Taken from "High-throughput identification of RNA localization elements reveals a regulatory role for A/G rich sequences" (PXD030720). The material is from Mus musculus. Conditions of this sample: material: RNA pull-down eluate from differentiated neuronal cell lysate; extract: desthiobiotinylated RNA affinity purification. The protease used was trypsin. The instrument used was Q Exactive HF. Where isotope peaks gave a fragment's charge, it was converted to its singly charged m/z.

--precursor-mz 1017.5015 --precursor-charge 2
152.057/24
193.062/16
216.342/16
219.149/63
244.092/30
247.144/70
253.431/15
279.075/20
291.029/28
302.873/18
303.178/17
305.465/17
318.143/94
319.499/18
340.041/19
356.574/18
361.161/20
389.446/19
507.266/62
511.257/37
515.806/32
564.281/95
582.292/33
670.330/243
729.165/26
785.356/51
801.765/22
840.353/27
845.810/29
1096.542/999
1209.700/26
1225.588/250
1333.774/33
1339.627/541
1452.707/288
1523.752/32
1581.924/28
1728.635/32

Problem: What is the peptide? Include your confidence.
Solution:
#1 FVYTALNEPTIDYGFQR (0.99)

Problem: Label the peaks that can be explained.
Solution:
219.15  a2
244.09  int NE
247.14  b2
303.18  y2
507.27  y4
511.26  b4
564.28  b5-H2O
582.29  b5
670.33  y5
785.36  y6
1096.54  y9
1225.59  y10
1339.63  y11
1452.71  y12
1523.75  y13

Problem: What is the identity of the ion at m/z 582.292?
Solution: The ion b5 gives the peak at m/z 582.292; it corresponds to the first 5 residues (FVYTA), charge 1+.

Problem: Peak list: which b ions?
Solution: b2, b4 and b5.

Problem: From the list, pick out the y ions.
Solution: y2, y4, y5, y6, y9, y10, y11, y12 and y13.

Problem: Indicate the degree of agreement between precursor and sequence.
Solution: m/z calculated: 1017.5020. Resulting error: -0.5 ppm.